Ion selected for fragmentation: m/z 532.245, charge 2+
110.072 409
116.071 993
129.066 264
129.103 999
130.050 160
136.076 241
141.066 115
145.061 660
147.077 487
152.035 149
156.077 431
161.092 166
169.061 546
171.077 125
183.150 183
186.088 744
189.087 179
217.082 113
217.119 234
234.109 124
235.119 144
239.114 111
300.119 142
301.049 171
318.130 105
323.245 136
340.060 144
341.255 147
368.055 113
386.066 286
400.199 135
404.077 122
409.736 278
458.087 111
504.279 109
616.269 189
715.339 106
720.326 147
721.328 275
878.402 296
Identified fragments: 110.072 = imm(H) | 129.066 = y2-H2O | 136.076 = imm(Y) | 147.077 = y2 | 169.061 = b2-NH3 | 186.088 = b2 | 234.109 = y3 | 400.199 = internal-YVH | 616.269 = y7 | 715.339 = y8 | 878.402 = y9
Possible sequences:
- GQYVHTGSSGA (confidence 99%)
PTMs: none; Elemental formula: C44H66N14O17; Intensity explained: 33%; Protein: Fructose-bisphosphate aldolase B (Aldob, Q91Y97); Taxon: Mus musculus

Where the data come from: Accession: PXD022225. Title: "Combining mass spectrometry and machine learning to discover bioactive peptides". The sample was obtained from Mus musculus. Sample preparation did not include digestion with a protease. Spectra were acquired by HCD fragmentation.